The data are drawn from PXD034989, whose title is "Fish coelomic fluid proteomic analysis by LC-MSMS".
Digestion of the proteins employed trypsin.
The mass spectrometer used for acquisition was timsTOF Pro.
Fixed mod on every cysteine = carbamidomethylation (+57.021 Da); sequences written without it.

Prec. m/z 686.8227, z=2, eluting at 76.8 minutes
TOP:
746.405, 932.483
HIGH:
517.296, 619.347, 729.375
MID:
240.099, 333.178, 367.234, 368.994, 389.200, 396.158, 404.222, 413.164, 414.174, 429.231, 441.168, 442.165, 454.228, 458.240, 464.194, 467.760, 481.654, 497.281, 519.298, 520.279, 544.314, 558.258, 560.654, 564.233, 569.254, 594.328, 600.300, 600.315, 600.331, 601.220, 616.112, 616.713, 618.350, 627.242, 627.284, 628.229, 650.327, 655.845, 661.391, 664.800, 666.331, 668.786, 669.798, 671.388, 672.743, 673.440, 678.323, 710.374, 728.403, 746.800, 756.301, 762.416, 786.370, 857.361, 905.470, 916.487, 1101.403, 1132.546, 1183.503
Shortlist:
#1 [Gln->pyro-Glu]-QDDVWQTLAGEK, secure
Molecular formula: C60H89N15O22
Calculated monoisotopic mass: 1371.6307 Da
Bond coverage: 6 of 11
Neutral mass: 1371.631 Da
Residues the ladder does not order: Q1-V4, G10-K12
Matched peaks:
- 333.178: y3
- 404.222: y4
- 441.168: b4
- 458.240: y8-NH3++
- 517.296: y5
- 600.331: y6-H2O
- 618.350: y6
- 627.242: b5
- 678.323: prec-NH3++
- 728.403: y7-H2O
- 729.375: y7-NH3
- 746.405: y7
- 932.483: y8